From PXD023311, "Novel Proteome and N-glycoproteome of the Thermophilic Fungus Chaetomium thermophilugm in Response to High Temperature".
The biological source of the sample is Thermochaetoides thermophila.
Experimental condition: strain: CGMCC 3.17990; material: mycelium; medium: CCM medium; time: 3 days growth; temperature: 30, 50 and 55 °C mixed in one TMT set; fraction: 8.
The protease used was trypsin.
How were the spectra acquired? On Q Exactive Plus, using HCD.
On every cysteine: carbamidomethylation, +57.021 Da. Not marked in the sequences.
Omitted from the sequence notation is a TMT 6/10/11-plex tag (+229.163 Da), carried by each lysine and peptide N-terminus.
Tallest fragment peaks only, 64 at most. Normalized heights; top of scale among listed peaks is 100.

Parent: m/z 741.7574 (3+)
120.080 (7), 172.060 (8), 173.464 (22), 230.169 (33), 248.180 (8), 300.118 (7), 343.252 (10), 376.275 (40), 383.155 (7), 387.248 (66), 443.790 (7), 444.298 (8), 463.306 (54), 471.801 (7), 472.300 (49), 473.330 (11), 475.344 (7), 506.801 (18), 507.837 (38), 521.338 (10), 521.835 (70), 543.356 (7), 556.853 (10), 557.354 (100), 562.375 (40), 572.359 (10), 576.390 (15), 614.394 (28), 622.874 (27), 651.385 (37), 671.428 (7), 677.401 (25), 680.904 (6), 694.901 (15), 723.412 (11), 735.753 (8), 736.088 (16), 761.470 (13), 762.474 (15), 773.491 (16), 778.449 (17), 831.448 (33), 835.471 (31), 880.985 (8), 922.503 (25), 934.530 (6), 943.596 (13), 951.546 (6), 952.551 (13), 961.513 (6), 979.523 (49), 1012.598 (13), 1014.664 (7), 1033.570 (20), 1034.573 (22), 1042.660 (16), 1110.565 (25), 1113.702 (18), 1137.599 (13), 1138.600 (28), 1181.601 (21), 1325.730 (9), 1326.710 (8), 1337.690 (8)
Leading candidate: KADIGVAMGSGTDVSK 0.99
Modified residues: only the fixed ones
Calculated mass: 2222.2549 Da
Precursor mass error: -2.0 ppm
Matched intensity: 68%
Cleavages seen: 13 of 15
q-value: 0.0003
Protein match: Calcium-transporting ATPase (CTHT_0054200, G0SBN4)
Observed mass: 2222.250 Da
Residues the ladder does not order: K1-D3
Peak annotations: 230.169: tag ion, 376.275: y_1, 387.248: b_3++, 443.790: b_4++, 463.306: y_2, 472.300: b_5++, 521.835: b_6++, 557.354: b_7++, 562.375: y_3, 622.874: b_8++, 651.385: b_9++, 677.401: y_4, 694.901: b_10++, 723.412: b_11++, 735.753: prec-H2O+++, 736.088: prec-NH3+++, 773.491: b_3, 778.449: y_5, 831.448: b_13++, 835.471: y_6, 880.985: b_14++, 922.503: y_7, 943.596: b_5, 961.513: y_8-H2O, 979.523: y_8, 1014.664: a_6, 1042.660: b_6, 1110.565: y_9, 1113.702: b_7, 1181.601: y_10, 1337.690: y_12